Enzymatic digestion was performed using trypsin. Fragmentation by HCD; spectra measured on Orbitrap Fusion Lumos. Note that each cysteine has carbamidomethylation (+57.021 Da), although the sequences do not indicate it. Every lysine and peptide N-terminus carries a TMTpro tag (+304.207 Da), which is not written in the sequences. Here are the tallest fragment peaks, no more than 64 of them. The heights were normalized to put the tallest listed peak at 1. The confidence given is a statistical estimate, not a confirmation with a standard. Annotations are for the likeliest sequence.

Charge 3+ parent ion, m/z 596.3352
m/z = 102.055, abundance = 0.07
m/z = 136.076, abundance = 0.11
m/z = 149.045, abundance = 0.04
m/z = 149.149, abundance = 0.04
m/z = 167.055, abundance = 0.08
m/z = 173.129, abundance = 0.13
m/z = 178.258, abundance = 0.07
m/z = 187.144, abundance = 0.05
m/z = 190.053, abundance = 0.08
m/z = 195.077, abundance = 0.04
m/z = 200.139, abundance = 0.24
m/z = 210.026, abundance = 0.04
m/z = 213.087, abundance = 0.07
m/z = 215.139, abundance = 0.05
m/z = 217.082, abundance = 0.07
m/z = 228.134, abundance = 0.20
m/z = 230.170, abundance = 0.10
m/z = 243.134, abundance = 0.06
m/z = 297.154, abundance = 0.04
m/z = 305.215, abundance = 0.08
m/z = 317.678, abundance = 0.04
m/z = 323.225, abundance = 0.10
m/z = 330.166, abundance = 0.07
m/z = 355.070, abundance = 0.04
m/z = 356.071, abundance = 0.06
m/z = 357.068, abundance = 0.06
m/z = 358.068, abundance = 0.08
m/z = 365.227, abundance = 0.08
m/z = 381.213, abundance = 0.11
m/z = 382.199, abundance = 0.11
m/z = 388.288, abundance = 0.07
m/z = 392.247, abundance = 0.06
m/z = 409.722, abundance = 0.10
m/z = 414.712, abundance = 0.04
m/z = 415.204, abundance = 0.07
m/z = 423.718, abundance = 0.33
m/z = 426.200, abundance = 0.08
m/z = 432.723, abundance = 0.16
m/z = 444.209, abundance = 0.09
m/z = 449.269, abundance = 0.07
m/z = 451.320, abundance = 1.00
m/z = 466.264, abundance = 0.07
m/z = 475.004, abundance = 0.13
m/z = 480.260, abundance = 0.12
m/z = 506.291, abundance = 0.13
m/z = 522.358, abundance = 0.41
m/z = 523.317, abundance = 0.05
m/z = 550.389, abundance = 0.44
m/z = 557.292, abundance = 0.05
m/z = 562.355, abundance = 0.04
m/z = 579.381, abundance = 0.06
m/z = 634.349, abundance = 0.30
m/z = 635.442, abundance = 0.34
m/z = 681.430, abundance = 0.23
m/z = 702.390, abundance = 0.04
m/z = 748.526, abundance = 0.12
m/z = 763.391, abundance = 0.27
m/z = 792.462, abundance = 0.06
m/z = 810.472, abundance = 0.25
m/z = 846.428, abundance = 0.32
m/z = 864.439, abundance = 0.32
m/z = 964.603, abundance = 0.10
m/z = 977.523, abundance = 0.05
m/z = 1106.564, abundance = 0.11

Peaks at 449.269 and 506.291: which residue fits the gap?
The two peaks differ by 57.022; this matches glycine (G), residue mass 57.021.

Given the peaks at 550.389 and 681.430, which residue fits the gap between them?
Spacing 131.041 -> methionine (M), residue mass 131.040.

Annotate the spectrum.
| m/z | ion |
|---|---|
| 102.055 | immonium E |
| 187.144 | internal-TI-CO |
| 215.139 | internal-TI |
| 243.134 | internal-IE |
| 305.215 | whole tag |
| 392.247 | b1 |
| 449.269 | b2 |
| 451.320 | y1 |
| 506.291 | b3 |
| 550.389 | y2 |
| 634.349 | b4 |
| 681.430 | y3 |
| 763.391 | b5 |
| 792.462 | y4-H2O |
| 810.472 | y4 |
| 846.428 | b6-H2O |
| 864.439 | b6 |
| 977.523 | b7 |
| 1106.564 | b8 |

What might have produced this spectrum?
SGGQETIEMVK (confidence 99%)

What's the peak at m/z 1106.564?
Ion: b8. m/z: 1106.564. Corresponds to the first 8 residues (SGGQETIE), charge 1+.

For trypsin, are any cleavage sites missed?
There are none.